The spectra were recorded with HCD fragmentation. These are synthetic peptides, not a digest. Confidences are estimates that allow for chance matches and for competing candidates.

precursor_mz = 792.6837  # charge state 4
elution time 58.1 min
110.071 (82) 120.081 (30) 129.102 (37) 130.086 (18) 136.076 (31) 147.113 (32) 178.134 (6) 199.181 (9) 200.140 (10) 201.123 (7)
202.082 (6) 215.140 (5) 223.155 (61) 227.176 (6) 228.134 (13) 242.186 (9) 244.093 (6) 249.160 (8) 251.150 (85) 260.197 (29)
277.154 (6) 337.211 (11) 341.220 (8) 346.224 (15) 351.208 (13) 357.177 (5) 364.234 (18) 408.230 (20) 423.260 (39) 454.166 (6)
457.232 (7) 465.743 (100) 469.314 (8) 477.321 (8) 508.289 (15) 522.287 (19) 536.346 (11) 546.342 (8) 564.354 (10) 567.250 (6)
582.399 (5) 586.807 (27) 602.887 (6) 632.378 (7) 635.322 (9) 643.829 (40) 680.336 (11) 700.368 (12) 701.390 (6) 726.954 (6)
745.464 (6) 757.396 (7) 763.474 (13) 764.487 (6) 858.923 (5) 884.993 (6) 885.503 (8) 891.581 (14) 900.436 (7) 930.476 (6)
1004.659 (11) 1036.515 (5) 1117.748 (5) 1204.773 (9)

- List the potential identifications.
  HLILSHNDLENLNSDTFSLLKNLIYLK (prob. 0.99)

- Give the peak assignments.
  y1 at 147.113, y2 at 260.197, y3 at 423.260, y4 at 536.346, y6 at 763.474, y7 at 891.581, y8 at 1004.659, y9 at 1117.748, y10 at 1204.773, y10++ at 602.887, y12++ at 726.954, y15++ at 884.993, b2 at 251.150, b3 at 364.234, b4 at 477.321, b5 at 564.354, b6++ at 351.208, b7++ at 408.230, b8 at 930.476, b8++ at 465.743, b9++ at 522.287, b10++ at 586.807, b11++ at 643.829, b12++ at 700.368, b13++ at 757.396, y1-H2O at 129.102, y1-NH3 at 130.086, y2-H2O at 242.186, b3-H2O at 346.224, b5-H2O at 546.342, b8-NH3++ at 457.232, b11-NH3++ at 635.322, b16-NH3++ at 900.436, a2 at 223.155, internal LI-CO at 199.181, internal NL-CO at 200.140, internal LS at 201.123, internal NS at 202.082, internal LI at 227.176, internal NL at 228.134, internal EN at 244.093, internal IY-CO at 249.160, internal IY at 277.154, internal NLI at 341.220, internal LEN at 357.177, internal SHND at 454.166, internal LLKN at 469.314, H immonium at 110.071, F immonium at 120.081, Y immonium at 136.076, y15++ isotope at 885.503